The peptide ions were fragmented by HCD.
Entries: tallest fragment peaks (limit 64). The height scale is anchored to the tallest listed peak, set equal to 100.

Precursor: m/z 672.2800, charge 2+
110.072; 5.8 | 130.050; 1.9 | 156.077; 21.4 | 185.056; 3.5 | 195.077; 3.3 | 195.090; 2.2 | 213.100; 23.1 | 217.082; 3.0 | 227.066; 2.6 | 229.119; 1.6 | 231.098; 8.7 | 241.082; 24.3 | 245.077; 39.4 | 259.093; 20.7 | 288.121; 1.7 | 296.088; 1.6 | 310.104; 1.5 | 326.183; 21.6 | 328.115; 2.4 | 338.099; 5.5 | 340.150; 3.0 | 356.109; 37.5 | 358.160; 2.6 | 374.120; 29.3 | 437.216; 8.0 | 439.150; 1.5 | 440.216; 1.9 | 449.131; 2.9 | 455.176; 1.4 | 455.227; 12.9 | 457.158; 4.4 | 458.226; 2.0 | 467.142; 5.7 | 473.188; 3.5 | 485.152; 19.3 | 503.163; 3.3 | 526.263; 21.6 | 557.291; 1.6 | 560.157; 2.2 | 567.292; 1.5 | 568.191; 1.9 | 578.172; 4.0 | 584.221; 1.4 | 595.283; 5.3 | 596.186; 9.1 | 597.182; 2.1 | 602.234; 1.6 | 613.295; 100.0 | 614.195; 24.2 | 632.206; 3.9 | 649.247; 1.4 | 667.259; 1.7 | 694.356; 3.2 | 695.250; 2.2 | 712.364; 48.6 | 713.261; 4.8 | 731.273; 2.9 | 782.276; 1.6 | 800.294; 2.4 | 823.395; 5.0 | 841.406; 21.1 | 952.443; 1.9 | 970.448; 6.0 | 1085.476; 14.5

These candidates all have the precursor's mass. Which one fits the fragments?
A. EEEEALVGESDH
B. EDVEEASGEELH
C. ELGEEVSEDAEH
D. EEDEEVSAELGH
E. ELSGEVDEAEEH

Answer: D

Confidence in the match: good
Ions assigned:
110.072: imm H
156.077: y1
195.090: y2-H2O
213.100: y2
217.082: internal-ED-CO
227.066: internal-ED-H2O
229.119: internal-EV
231.098: a2
241.082: b2-H2O
245.077: internal-ED
259.093: b2
288.121: internal-SAE
326.183: y3
340.150: internal-EEV-H2O
356.109: b3-H2O
358.160: internal-EEV
374.120: b3
437.216: y4-H2O
455.227: y4
473.188: internal-DEEV
485.152: b4-H2O
503.163: b4
526.263: y5
595.283: y6-H2O
613.295: y6
614.195: b5-H2O
632.206: b5
694.356: y7-H2O
712.364: y7
713.261: b6-H2O
731.273: b6
800.294: b7-H2O
823.395: y8-H2O
841.406: y8
952.443: y9-H2O
970.448: y9
1085.476: y10